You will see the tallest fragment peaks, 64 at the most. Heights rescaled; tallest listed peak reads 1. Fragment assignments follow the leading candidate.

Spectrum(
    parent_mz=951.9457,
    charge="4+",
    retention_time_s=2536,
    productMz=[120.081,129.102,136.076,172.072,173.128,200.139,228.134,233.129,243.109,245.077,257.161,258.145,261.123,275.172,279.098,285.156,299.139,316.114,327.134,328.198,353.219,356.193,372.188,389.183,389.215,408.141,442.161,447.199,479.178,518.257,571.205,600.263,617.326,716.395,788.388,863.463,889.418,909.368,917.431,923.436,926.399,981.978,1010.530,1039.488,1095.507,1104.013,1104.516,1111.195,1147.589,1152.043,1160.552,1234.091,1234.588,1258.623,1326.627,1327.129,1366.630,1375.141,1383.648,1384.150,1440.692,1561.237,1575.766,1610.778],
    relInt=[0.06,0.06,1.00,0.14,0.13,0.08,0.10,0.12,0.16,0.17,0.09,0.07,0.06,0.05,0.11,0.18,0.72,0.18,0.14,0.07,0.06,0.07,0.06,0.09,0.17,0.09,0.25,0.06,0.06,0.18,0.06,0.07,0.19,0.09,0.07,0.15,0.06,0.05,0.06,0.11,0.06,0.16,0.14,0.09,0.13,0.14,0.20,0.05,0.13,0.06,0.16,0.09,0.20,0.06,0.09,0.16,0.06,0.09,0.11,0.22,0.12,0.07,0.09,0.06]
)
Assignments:
y2 +QK	275.172
y3 +N	389.215
y4 +E	518.257
y5 +V	617.326
y6 +V	716.395
y7 +F	863.463
y8 +F	1010.530
y9 +H	1147.589
y12 +HYQ	1575.766
y12^2	788.388
y14^2 +SD	889.418
y16^2 +GK	981.978
y18^2 +EN(deam)	1104.013
y19^2 +I	1160.552
y20^2 +F	1234.091
y22^2 +GQ	1326.627
y23^2 +N	1383.648
b2 +YY	327.134
b3 +D	442.161
b4 +E	571.205
b8	926.399
y1-H2O	129.102
y2-H2O	257.161
y2-NH3	258.145
y3-NH3	372.188
y10-NH3	1258.623
y18-NH3^2	1095.507
y19-NH3^2	1152.043
y23-NH3^2	1375.141
b8-NH3	909.368
a2	299.139
int GN	172.072
int NL-CO	200.139
int NL	228.134
int NQ	243.109
int DE	245.077
int YD	279.098
int GNL	285.156
int DEA	316.114
int AGNL	356.193
int YDE	408.141
int NGQF	447.199
int YDEA	479.178
imm(F)	120.081
imm(Y)	136.076
y18^2+i	1104.516
y20^2+i	1234.588
y22^2+i	1327.129
y23^2+i	1384.150
Candidate sequences: {"YYDEAGNLINGQFIEN(deam)GKSDHYQHFFVVENQK": "confident, 98%"}
Chemical formula: C172H242N44O55
Backbone bonds with an ion: 20 of 31
Precursor neutral mass: 3803.754 Da
Order not fixed by the main ion series: A5-L8, G11-Q12, E15-N16, G17-K18, S19-D20, H21-Q23, Q31-K32

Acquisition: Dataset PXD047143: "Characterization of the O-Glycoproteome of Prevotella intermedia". Biological source: Prevotella intermedia ATCC 25611 = DSM 20706. Recorded for this sample: strain: ATCC 25611. Protease: trypsin. Instrument of acquisition: Orbitrap Fusion Lumos.